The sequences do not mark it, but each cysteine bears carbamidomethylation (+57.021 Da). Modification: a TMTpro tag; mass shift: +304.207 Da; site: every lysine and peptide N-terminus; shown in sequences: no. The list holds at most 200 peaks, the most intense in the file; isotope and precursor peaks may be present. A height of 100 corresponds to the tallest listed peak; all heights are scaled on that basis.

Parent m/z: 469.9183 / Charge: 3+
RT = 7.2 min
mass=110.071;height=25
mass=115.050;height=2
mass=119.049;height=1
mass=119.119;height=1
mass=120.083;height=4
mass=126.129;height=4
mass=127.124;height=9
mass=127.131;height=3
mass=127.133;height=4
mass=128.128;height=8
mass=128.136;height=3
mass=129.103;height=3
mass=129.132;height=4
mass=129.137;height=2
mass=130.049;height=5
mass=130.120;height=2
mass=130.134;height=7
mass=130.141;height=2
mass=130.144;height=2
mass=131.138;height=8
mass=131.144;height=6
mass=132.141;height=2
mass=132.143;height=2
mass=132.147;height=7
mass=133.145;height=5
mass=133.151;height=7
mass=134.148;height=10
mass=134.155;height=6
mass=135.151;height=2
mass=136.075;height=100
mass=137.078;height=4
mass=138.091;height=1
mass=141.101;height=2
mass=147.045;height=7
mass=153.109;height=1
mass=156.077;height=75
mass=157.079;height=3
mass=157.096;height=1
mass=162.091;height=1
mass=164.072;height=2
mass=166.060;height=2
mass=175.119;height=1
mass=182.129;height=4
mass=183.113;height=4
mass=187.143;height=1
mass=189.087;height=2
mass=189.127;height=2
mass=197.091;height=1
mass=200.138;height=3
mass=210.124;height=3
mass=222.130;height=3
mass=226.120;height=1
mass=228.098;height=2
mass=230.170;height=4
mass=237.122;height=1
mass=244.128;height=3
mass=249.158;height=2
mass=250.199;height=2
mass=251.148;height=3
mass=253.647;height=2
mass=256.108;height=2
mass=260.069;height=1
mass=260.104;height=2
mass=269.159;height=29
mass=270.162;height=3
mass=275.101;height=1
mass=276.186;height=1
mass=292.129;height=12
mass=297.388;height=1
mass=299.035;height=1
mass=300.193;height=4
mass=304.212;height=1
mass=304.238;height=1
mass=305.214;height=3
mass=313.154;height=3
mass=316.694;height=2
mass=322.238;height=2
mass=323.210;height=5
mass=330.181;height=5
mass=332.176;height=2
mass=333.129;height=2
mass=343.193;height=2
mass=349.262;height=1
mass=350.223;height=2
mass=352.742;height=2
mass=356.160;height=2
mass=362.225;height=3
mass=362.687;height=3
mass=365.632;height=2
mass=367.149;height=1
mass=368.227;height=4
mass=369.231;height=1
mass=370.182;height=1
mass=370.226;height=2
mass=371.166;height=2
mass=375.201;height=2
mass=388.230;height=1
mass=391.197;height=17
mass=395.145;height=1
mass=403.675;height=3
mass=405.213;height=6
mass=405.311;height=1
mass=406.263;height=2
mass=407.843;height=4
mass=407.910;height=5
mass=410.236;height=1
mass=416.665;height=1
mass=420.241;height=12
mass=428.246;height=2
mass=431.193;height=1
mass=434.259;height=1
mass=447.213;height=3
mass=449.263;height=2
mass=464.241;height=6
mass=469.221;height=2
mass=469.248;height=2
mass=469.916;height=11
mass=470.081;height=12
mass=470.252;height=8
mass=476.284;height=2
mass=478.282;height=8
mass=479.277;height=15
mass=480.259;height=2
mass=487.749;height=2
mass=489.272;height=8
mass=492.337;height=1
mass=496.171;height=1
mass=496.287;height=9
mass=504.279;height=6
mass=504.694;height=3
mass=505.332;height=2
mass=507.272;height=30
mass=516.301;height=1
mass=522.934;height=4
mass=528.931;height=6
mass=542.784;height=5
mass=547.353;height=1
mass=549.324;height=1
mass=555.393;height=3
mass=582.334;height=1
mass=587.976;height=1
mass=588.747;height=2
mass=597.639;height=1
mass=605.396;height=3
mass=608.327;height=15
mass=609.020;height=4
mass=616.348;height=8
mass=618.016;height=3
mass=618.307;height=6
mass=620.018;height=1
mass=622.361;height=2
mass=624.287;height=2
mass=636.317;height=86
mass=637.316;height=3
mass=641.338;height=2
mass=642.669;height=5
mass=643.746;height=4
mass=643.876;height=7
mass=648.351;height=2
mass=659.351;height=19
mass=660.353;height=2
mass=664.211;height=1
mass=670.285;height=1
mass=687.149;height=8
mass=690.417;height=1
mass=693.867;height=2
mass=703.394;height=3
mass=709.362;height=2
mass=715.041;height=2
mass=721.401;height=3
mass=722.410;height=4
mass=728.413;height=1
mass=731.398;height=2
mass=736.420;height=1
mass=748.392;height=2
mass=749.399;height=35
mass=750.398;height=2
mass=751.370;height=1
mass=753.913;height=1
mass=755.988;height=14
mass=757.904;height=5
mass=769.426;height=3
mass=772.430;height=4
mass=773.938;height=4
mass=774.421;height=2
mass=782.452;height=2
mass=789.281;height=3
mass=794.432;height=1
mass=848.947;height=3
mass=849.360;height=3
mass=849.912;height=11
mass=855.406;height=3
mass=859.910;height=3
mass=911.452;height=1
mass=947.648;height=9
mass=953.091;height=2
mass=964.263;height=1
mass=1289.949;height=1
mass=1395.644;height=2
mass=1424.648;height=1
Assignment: DSELYQVLH [0.99]
Mods: only the fixed ones
Precursor mass error: -2.5 ppm
Share of listed intensity explained: 62%
Bond coverage: 8 of 8
Protein: Dihydropyrimidinase-related protein 5 (DPYSL5, Q9BPU6)
Neutral mass: 1406.733 Da
Termini: one end was not made by the enzyme
Order not fixed by the main ion series: none
Peak identities: 110.071 -> immonium H; 126.129 -> reporter; 127.124 -> reporter; 127.131 -> reporter; 127.133 -> reporter; 128.128 -> reporter; 128.136 -> reporter; 129.132 -> reporter; 129.137 -> reporter; 130.134 -> reporter; 130.141 -> reporter; 130.144 -> reporter; 131.138 -> reporter; 131.144 -> reporter; 132.141 -> reporter; 132.143 -> reporter; 132.147 -> reporter; 133.145 -> reporter; 133.151 -> reporter; 134.148 -> reporter; 134.155 -> reporter; 135.151 -> reporter; 136.075 -> immonium Y; 137.078 -> immonium Y iso1; 156.077 -> y1; 157.079 -> y1 iso1; 251.148 -> y2-H2O; 269.159 -> y2; 270.162 -> y2 iso1; 292.129 -> internal-YQ; 305.214 -> whole tag; 330.181 -> y5++; 368.227 -> y3; 369.231 -> y3 iso1; 391.197 -> internal-YQV; 405.213 -> internal-LYQ; 420.241 -> b1; 464.241 -> p-NH3+++; 469.916 -> p+++; 470.252 -> p+++ iso1; 479.277 -> a2; 496.287 -> y4; 504.279 -> internal-LYQV; 507.272 -> b2; 618.307 -> b3-H2O; 636.317 -> b3; 637.316 -> b3 iso1; 659.351 -> y5; 660.353 -> y5 iso1; 721.401 -> a4; 749.399 -> b4; 750.398 -> b4 iso1; 772.430 -> y6

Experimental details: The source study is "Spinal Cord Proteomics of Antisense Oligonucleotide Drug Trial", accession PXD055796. The sample was prepared from Homo sapiens. Recorded for this sample: run type: fraction series; material: spinal cord tissue; extract: high-pH reversed-phase peptide fraction; fraction: 54. Proteolysis was carried out with trypsin. Instrument: Orbitrap Astral; fragmentation: HCD.